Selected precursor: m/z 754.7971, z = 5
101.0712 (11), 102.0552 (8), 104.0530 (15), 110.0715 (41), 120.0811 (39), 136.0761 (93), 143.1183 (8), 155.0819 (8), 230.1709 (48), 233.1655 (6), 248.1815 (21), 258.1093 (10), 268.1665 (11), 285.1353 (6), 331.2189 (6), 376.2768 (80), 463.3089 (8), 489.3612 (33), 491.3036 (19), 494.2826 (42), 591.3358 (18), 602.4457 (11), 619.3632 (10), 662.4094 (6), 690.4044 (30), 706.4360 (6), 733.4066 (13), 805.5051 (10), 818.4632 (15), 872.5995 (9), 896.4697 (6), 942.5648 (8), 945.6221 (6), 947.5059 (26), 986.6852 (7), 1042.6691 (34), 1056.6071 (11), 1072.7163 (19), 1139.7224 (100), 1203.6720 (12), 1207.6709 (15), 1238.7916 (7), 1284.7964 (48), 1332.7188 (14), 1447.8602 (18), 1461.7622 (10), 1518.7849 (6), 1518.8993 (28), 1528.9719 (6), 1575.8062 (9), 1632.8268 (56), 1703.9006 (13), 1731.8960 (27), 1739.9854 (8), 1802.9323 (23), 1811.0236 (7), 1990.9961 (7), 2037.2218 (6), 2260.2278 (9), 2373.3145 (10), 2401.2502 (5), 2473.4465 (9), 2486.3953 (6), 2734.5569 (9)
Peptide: [TMT6plex]-TYPVQEYFLEDC[Carbamidomethyl]IQMTHFVPPPK[TMT6plex]DK[TMT6plex] [confident, 99%]
Bonds covered: 12 of 24
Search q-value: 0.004
Source protein: ATP-dependent RNA helicase A (DHX9, Q08211)
Location: 567-591
Precursor neutral mass: 3768.949 Da
Stretches of unproven order: Y7-F18, P22-K23
Interpreted peaks: 1139.72 y6+, 136.08 immonium Y, 376.28 y1+, 230.17 tag ion, 494.28 b2+, 110.07 immonium H, 120.08 immonium F, 1042.67 y5+, 690.40 b4+, 947.51 b6+, 491.30 y2+, 591.34 b3+, 818.46 b5+, 104.05 immonium M, 101.07 immonium Q, 258.11 int(QE), 102.06 immonium E, 1238.79 y7+, 331.22 b1+, 285.14 int(HF), 945.62 y4+, 662.41 a4+

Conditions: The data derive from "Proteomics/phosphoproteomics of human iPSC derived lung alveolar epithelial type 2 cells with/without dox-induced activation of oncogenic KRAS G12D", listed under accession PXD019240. Sample source (organism): Homo sapiens. Sample details: strain: iPSC line with NKX2-1 GFP and SFTPC tdTomato reporters; material: iPSC-derived alveolar epithelial type 2 cells; genotype: doxycycline-inducible KRAS G12D in AAVS1; extract: whole proteome; tmt mix: doxycycline vs vehicle. Protease for the digest: trypsin. Instrument for these spectra: Q Exactive HF-X. Note that fragments of known charge are reported as if singly charged.